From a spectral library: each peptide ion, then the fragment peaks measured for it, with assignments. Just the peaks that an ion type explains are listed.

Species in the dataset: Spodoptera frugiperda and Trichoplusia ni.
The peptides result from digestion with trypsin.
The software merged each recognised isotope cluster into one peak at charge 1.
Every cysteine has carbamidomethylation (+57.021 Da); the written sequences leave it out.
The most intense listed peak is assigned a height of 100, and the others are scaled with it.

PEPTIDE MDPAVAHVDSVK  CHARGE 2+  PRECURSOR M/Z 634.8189
129.102 [3.8] = y1-H2O
130.086 [3.2] = y1-NH3
141.103 [5.8] = int. PA-CO
147.113 [6.8] = y1
169.097 [12.0] = int. PA
213.087 [1.2] = int. DP
219.080 [6.0] = a2
247.075 [6.9] = b2
268.167 [6.5] = int. PAV
284.125 [4.5] = int. DPA
333.214 [3.9] = y3
339.203 [2.0] = int. PAVA
344.129 [2.0] = b3
415.163 [3.2] = b4
427.742 [1.5] = y8(2+)
448.245 [5.2] = y4
463.261 [5.2] = y9(2+)
476.261 [3.3] = int. PAVAH
502.784 [1.6] = y10-H2O(2+)
514.236 [1.6] = b5
547.310 [6.0] = y5
569.301 [4.1] = y11(2+)
575.328 [1.4] = int. PAVAHV
684.370 [15.6] = y6
755.404 [34.7] = y7
854.472 [25.6] = y8
925.518 [16.1] = y9
1022.563 [100.0] = y10
1137.590 [1.7] = y11
Certainty: confident

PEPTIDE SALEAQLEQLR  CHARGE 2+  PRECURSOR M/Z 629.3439
131.082 [7.6] = a2
157.134 [1.9] = int. AL-CO
159.077 [13.9] = b2
175.119 [7.0] = y1
185.129 [1.8] = int. AL
200.103 [2.8] = int. AQ
215.139 [7.5] = int. LE-CO
243.134 [15.0] = int. LE
254.150 [1.9] = b3-H2O
272.161 [16.8] = b3
288.203 [8.4] = y2
311.136 [2.9] = int. EAQ-H2O
314.171 [5.4] = int. ALE
329.147 [1.9] = int. EAQ
371.193 [1.3] = int. QLE
373.209 [2.4] = a4
383.194 [2.6] = b4-H2O
384.723 [1.4] = y6-H2O(2+)
399.234 [1.7] = y3-NH3
401.204 [7.1] = b4
416.262 [10.6] = y3
442.231 [2.0] = int. LEAQ
444.246 [1.3] = a5
454.231 [1.9] = b5-H2O
472.242 [3.3] = b5
527.295 [1.2] = y4-H2O
545.305 [24.9] = y4
550.307 [1.2] = y9(2+)
582.291 [1.2] = b6-H2O
600.301 [1.7] = b6
641.368 [1.1] = y5-NH3
658.389 [35.6] = y5
713.385 [1.5] = b7
768.439 [3.8] = y6-H2O
769.423 [7.6] = y6-NH3
786.448 [46.8] = y6
840.461 [5.5] = y7-NH3
857.485 [100.0] = y7
968.517 [6.7] = y8-H2O
969.506 [7.5] = y8-NH3
986.528 [75.1] = y8
1082.582 [1.1] = y9-NH3
1099.612 [18.1] = y9
Certainty: confident

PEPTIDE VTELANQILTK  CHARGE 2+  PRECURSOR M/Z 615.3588
129.103 [5.9] = y1-H2O
147.113 [13.2] = y1
173.129 [41.8] = a2
183.113 [36.4] = b2-H2O
197.130 [4.7] = int. LT-H2O
201.124 [30.4] = b2
203.103 [7.6] = int. TE-CO
215.139 [8.1] = int. LT
231.098 [20.1] = int. TE
243.109 [4.5] = int. NQ
248.161 [23.2] = y2
312.156 [49.3] = b3-H2O
314.146 [6.8] = int. ANQ
330.168 [8.1] = b3
344.183 [5.1] = int. TEL
356.192 [5.2] = int. NQI
361.245 [20.2] = y3
427.232 [8.3] = int. LANQ
474.332 [5.6] = y4
602.385 [5.9] = y5
716.431 [42.3] = y6
787.470 [100.0] = y7
900.555 [31.5] = y8
1012.578 [5.9] = y9-NH3
1029.594 [78.4] = y9
1130.650 [9.0] = y10
Certainty: confident

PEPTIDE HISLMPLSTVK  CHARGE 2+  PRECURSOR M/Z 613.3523
129.103 [3.9] = y1-H2O
130.086 [3.0] = y1-NH3
147.113 [12.6] = y1
183.149 [2.0] = int. PL-CO
211.143 [2.6] = int. PL
223.155 [73.9] = a2
246.182 [2.5] = y2
251.150 [41.5] = b2
347.230 [2.9] = y3
433.258 [2.6] = b4-H2O
434.263 [3.4] = y4
582.307 [13.8] = b5
604.844 [3.9] = precursor-NH3(2+)
644.398 [27.2] = y6
775.440 [9.7] = y7
861.466 [9.7] = b8-H2O
975.555 [100.0] = y9
1088.641 [28.1] = y10
Certainty: confident